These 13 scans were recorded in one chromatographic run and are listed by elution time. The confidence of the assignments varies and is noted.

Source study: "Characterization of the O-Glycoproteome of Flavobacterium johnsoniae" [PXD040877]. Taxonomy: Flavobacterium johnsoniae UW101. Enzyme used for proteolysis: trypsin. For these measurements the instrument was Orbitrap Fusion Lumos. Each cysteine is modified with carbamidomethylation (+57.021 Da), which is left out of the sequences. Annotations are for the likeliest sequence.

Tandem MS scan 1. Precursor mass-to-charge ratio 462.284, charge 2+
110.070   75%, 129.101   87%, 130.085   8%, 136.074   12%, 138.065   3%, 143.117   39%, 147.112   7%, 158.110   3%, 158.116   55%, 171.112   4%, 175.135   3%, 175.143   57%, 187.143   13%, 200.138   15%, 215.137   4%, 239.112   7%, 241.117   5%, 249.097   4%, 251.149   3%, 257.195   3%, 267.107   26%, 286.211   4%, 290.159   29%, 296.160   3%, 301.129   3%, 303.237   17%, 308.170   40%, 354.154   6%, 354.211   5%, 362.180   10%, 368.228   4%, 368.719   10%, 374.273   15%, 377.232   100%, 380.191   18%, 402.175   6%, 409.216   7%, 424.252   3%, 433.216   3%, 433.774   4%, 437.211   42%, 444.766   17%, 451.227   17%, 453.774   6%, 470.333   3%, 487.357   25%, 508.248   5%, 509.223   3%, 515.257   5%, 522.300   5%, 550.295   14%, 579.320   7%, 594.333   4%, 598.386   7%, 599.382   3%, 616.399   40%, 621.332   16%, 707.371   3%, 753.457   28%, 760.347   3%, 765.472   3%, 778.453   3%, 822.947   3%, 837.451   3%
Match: unidentified

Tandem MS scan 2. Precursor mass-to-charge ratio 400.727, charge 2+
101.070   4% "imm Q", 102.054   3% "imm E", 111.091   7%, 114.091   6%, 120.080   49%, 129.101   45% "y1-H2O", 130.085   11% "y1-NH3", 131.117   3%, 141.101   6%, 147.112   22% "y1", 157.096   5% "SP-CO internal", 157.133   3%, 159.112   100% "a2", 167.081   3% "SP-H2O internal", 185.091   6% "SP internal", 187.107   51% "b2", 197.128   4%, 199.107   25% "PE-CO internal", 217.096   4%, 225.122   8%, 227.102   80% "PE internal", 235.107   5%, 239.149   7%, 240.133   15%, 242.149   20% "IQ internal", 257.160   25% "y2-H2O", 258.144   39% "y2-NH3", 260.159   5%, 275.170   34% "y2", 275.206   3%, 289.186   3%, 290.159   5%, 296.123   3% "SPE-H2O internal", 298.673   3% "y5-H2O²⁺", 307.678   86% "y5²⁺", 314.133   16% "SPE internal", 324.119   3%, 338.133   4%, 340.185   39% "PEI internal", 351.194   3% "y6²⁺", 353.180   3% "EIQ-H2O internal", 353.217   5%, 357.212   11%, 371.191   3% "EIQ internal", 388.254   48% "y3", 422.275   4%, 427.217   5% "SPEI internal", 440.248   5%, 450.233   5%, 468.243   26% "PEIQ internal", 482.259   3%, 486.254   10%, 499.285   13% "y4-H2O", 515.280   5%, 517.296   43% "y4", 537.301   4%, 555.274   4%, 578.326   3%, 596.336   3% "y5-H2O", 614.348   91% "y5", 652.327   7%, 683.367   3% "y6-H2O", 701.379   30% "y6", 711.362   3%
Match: VSPEIQK
Estimated confidence: highly likely, 95%

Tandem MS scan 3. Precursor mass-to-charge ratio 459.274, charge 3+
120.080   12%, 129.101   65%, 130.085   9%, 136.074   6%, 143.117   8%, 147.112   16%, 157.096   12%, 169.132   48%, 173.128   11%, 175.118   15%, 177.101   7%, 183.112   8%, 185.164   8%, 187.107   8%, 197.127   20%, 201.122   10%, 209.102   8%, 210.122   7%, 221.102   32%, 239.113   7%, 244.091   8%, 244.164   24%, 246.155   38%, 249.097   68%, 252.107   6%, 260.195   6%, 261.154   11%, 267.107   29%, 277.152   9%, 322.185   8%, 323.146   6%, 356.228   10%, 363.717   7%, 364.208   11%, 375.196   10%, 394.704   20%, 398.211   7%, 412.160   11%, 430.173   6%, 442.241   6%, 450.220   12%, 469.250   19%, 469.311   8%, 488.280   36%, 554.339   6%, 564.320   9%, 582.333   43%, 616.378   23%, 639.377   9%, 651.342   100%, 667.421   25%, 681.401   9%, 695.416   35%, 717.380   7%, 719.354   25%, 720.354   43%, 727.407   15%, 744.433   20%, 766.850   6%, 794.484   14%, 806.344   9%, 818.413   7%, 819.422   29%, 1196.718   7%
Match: none found

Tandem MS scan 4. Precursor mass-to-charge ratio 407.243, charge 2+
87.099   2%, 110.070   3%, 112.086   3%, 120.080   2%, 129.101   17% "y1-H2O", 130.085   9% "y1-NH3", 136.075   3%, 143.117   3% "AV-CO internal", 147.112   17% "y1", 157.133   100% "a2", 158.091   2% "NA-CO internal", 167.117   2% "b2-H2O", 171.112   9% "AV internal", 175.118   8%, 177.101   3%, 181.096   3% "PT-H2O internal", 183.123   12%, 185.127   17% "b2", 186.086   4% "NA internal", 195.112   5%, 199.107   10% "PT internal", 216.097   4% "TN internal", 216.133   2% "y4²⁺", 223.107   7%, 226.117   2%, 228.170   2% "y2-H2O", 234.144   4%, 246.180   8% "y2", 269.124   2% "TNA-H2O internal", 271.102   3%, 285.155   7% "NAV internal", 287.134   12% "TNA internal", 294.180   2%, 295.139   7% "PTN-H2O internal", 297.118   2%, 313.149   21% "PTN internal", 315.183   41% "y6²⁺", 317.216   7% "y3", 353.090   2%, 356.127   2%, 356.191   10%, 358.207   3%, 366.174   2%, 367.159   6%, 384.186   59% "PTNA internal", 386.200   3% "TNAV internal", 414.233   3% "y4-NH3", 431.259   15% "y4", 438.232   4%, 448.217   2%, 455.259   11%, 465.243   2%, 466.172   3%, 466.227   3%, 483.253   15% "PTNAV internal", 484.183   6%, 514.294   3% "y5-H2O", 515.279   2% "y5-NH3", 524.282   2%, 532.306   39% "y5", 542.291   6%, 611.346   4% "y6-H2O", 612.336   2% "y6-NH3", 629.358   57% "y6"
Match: ALPTNAVK
Estimated confidence: almost certain, 98%

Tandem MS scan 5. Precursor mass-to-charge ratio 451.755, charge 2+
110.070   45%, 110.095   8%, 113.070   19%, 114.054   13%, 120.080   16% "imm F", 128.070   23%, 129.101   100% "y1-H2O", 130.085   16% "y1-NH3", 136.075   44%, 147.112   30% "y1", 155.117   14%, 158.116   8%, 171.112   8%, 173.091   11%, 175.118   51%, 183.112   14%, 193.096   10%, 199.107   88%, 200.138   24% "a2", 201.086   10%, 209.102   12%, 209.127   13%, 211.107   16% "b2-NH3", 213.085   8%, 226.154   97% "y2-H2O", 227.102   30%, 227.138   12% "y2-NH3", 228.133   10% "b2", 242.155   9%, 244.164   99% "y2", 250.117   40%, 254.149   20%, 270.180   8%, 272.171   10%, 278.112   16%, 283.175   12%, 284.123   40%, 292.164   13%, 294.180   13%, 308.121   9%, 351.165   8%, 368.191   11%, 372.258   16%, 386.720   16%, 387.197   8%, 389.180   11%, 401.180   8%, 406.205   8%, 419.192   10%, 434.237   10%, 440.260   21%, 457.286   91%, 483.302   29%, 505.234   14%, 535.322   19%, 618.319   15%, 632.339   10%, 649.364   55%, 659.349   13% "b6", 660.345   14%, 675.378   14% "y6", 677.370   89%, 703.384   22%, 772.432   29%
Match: QVLGFNPK
Estimated confidence: less likely, 25%
Close rivals: anything else (more likely than not, 75%)

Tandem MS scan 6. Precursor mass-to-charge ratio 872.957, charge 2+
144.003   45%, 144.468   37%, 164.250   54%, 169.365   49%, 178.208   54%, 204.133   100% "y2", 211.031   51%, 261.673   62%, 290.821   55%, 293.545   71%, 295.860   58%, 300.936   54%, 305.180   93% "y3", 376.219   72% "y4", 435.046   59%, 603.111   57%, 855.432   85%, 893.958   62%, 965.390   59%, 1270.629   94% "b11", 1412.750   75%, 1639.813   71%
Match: INRNDTVTVQEVATGK
Estimated confidence: more likely than not, 80%
Close rivals: anything else (less likely, 20%)

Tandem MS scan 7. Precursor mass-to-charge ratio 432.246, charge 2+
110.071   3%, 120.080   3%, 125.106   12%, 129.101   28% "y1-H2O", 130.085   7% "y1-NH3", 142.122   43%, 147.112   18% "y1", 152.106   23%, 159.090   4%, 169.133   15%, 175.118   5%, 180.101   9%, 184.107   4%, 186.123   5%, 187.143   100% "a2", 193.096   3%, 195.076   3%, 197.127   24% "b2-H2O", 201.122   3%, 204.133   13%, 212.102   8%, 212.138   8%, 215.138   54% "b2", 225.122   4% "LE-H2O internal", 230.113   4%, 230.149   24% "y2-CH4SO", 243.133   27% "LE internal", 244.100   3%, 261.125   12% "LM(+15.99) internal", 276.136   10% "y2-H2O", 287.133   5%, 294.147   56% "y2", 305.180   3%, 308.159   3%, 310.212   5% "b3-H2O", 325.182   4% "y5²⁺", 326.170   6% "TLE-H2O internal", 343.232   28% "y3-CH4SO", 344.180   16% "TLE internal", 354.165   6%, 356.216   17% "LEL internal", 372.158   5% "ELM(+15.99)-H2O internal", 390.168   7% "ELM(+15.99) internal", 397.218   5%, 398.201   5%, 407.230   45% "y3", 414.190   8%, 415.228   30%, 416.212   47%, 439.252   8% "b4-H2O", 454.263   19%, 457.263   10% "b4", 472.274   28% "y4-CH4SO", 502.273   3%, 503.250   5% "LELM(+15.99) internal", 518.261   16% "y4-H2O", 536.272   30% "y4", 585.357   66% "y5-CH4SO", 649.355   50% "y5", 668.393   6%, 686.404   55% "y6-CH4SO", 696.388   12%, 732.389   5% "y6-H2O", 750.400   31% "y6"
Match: LTLELM(+15.99)K
Estimated confidence: highly likely, 95%

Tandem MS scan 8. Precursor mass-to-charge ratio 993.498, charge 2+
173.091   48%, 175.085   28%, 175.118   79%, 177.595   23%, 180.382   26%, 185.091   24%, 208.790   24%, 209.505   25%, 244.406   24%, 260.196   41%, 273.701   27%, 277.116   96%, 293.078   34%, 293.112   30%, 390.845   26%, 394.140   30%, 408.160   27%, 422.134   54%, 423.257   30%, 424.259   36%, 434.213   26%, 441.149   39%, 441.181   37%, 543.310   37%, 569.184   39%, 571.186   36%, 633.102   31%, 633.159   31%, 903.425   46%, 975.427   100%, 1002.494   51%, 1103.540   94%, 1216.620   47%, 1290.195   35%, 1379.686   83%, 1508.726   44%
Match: no confident match

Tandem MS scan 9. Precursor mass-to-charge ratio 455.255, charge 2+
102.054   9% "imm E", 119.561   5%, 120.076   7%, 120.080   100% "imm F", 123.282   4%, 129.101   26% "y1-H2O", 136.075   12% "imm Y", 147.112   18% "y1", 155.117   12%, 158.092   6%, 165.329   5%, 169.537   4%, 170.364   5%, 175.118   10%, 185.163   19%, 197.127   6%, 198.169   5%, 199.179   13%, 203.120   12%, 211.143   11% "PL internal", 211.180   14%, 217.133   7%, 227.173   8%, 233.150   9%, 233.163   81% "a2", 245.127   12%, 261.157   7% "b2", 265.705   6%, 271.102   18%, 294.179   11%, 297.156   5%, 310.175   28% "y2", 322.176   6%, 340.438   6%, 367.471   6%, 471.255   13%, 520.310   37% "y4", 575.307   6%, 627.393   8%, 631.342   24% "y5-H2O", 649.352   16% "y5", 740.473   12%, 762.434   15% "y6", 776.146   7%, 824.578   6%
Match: FIEPLYK
Estimated confidence: highly likely, 85%
Close rivals: anything else (less likely, 15%)

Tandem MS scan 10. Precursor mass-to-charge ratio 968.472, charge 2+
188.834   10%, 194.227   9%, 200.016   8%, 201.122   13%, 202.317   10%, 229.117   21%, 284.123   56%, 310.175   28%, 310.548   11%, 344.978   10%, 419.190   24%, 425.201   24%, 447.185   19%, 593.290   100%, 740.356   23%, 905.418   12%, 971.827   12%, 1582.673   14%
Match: unidentified

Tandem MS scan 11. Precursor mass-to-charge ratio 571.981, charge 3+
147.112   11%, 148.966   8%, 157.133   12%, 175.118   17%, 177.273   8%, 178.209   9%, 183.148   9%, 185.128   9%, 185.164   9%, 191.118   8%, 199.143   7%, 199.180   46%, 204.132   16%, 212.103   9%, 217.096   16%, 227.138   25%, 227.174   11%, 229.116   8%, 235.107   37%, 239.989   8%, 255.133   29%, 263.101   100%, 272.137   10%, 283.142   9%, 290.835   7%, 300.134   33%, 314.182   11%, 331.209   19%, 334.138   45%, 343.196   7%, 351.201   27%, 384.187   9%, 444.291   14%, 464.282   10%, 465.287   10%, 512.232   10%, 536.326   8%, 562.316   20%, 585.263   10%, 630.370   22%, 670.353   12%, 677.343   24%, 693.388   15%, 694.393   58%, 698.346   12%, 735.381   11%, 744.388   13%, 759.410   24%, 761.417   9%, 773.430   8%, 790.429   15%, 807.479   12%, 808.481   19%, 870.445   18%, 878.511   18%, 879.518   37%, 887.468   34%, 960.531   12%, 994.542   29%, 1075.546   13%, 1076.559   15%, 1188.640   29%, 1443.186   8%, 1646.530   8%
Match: unidentified

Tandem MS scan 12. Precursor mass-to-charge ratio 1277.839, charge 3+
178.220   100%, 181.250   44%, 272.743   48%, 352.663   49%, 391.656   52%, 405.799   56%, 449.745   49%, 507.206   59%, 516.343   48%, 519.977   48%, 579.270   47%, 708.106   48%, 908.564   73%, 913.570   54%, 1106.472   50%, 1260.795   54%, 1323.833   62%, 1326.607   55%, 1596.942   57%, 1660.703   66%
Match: no peptide assigned

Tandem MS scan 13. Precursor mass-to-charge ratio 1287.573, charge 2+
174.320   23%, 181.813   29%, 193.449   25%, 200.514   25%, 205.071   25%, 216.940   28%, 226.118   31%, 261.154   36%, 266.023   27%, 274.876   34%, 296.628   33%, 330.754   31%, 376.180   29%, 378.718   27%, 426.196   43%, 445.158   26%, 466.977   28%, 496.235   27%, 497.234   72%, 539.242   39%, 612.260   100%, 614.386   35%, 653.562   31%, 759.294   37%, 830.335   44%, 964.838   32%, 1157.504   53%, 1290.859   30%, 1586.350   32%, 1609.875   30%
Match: unidentified